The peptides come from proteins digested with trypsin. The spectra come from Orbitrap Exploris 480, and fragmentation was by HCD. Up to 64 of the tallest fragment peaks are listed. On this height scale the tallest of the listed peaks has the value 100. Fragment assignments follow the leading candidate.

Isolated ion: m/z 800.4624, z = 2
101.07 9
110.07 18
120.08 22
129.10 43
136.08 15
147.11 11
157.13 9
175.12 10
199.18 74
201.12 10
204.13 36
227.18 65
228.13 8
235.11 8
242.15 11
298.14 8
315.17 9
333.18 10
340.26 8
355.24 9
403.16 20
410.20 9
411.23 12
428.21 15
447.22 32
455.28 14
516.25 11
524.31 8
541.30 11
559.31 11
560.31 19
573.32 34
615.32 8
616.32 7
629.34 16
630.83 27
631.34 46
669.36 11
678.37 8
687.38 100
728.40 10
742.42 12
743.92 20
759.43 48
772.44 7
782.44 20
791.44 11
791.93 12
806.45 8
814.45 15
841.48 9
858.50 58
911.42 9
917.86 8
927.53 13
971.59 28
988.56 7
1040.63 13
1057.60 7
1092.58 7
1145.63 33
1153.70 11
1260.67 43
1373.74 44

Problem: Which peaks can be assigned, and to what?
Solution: {"129.10": "y1-H2O", "147.11": "y1", "199.18": "a2", "204.13": "y2", "227.18": "b2", "228.13": "internal IN", "315.17": "y3-H2O", "333.18": "y3", "340.26": "b3", "403.16": "internal LDC[Propionamide]", "428.21": "internal AINE", "447.22": "y4", "455.28": "b4", "516.25": "internal ILDC[Propionamide]", "560.31": "y5", "573.32": "y10^2+", "629.34": "b5", "630.83": "y11^2+", "631.34": "y6", "678.37": "y12-H2O^2+", "687.38": "y12^2+", "742.42": "b6", "743.92": "y13^2+", "759.43": "y7", "841.48": "b7", "858.50": "y8", "971.59": "y9", "1040.63": "b9", "1145.63": "y10", "1153.70": "b10", "1260.67": "y11", "1373.74": "y12"}

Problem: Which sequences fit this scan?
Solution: LILDC[Propionamide]IVKAINEGK
Assignment confidence: 90%

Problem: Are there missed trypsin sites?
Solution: 1 left uncut: after K8.